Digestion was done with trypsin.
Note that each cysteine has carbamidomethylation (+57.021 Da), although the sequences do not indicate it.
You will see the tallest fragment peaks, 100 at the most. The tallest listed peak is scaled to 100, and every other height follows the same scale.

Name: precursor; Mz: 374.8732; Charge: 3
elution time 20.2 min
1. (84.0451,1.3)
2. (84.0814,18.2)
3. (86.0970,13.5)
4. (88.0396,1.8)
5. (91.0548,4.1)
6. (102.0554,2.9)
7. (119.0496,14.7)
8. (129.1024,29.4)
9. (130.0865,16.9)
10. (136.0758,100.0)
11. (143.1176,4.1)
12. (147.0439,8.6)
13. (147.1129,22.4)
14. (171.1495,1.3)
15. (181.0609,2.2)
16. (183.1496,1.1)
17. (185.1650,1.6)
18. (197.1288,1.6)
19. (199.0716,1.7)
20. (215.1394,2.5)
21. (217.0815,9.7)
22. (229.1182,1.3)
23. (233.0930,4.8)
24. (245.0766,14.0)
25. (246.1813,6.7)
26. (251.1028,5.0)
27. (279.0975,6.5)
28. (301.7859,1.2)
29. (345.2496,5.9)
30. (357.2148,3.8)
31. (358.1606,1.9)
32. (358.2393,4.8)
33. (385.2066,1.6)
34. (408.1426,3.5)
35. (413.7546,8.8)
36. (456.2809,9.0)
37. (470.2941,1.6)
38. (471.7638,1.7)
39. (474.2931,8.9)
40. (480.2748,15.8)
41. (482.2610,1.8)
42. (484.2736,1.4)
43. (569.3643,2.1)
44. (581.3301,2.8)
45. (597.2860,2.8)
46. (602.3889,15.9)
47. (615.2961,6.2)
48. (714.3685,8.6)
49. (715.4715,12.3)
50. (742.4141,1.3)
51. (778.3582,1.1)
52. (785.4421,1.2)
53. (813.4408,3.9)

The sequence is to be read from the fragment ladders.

The precursor, m/z 374.8732 with charge state 3+, has neutral mass 1121.598 Da.

y series, C-terminal residue first, counted from water plus a proton (19.018):
y1 147.1129: +128.0951 = K
y2 246.1813: +99.0684 = V
y3 345.2496: +99.0683 = V
y4 474.2931: +129.0435 = E
y5 602.3889: +128.0958 = K
y6 715.4715: +113.0826 = L/I
From the last y ion up to MH+: 407.13 = a gap of unknown composition

For the b series, read from the N-terminus and start from a proton (1.007):
b2 279.0975: +278.0902 = a gap that may be D + Y, or F + M, or M + M(+15.99) (this step gives no order)
b3 408.1426: +129.0451 = E
b? 778.3582: +370.2156 = a gap of unknown composition
Subtracting water and the last b ion from MH+: 326.24 = a gap of unknown composition

Combined: [gap 278.0902]ELKEVVK. These steps give only the mass of each gap. Leu and Ile weigh the same, so both are written L.

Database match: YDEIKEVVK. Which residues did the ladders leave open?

Gap 278.0902 -> YD (278.090)
Peptide mass: 1121.597 Da (calculated).

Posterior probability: 0.99
Peak assignments:
147.1129  y1
246.1813  y2
345.2496  y3
474.2931  y4
602.3889  y5
715.4715  y6
358.2393  y6^2
480.2748  y8^2
279.0975  b2
408.1426  b3
778.3582  b6
129.1024  y1-H2O
130.0865  y1-NH3
456.2809  y4-H2O
413.7546  y7-H2O^2
471.7638  y8-NH3^2
251.1028  a2
217.0815  int(DE-CO)
229.1182  int(EV)
245.0766  int(DE)
357.2148  int(KEV)
358.1606  int(DEI)
470.2941  int(IKEV)
84.0451  immonium E-H2O
84.0814  immonium K-NH3
86.0970  immonium L/I
88.0396  immonium D
102.0554  immonium E
136.0758  immonium Y